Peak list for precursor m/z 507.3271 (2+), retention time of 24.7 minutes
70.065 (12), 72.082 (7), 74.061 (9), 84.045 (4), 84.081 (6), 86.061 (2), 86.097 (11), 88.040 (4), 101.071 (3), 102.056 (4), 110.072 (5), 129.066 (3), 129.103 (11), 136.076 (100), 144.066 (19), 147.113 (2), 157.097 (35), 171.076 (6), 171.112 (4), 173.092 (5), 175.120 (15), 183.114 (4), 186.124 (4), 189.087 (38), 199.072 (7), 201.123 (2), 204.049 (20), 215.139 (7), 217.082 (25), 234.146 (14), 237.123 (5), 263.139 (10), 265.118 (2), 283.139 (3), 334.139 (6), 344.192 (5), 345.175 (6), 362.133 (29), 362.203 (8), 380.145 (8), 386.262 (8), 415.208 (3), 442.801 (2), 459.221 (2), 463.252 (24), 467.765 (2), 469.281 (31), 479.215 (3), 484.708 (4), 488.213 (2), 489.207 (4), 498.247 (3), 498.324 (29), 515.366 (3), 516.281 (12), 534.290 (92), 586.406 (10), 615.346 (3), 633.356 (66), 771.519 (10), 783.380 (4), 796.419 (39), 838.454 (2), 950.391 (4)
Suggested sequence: ELGKAIVKR (very likely)
Modified residues: none
Monoisotopic mass: 1012.6393 Da
Error: +0.3 ppm
Matched intensity: 14%
Backbone bonds with an ion: 5 of 8
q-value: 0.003
Species: Homo sapiens
Order taken from the database: G3-K4, I6-K8
Fragment assignments:
70.065 12 unassigned
72.082 7 imm(V)
74.061 9 unassigned
84.045 4 imm(E-H2O)
84.081 6 imm(K-NH3)
86.061 2 unassigned
86.097 11 imm(L/I)
88.040 4 unassigned
101.071 3 unassigned
102.056 4 a1
110.072 5 unassigned
129.066 3 unassigned
129.103 11 unassigned
136.076 100 unassigned
144.066 19 unassigned
147.113 2 unassigned
157.097 35 unassigned
171.076 6 unassigned
171.112 4 unassigned
173.092 5 unassigned
175.120 15 y1
183.114 4 unassigned
186.124 4 unassigned
189.087 38 unassigned
199.072 7 unassigned
201.123 2 unassigned
204.049 20 unassigned
215.139 7 a2
217.082 25 unassigned
234.146 14 unassigned
237.123 5 unassigned
263.139 10 unassigned
265.118 2 unassigned
283.139 3 unassigned
334.139 6 unassigned
344.192 5 unassigned
345.175 6 unassigned
362.133 29 unassigned
362.203 8 unassigned
380.145 8 unassigned
386.262 8 y7 2+
415.208 3 unassigned
442.801 2 y8 2+
459.221 2 unassigned
463.252 24 unassigned
467.765 2 unassigned
469.281 31 unassigned
479.215 3 unassigned
484.708 4 unassigned
488.213 2 unassigned
489.207 4 unassigned
498.247 3 unassigned
498.324 29 prec-H2O 2+
515.366 3 y4
516.281 12 unassigned
534.290 92 unassigned
586.406 10 y5
615.346 3 unassigned
633.356 66 unassigned
771.519 10 y7
783.380 4 unassigned
796.419 39 unassigned
838.454 2 unassigned
950.391 4 unassigned
Probably mixed in: DTYVATQSK (2+), giving y1 147.113, b2 217.082, y2 234.146, y3 362.203, b3 380.145, y4 463.252, b4 479.215, y5 534.290, y6 633.356, y7 796.419

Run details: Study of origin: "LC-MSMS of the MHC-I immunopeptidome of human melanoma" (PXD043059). The sample analysed here came from Homo sapiens. Sample conditions: extract: MHC class I immunoprecipitated peptides. Enzyme: none (no digestion step). The mass spectrometer was orbitrap.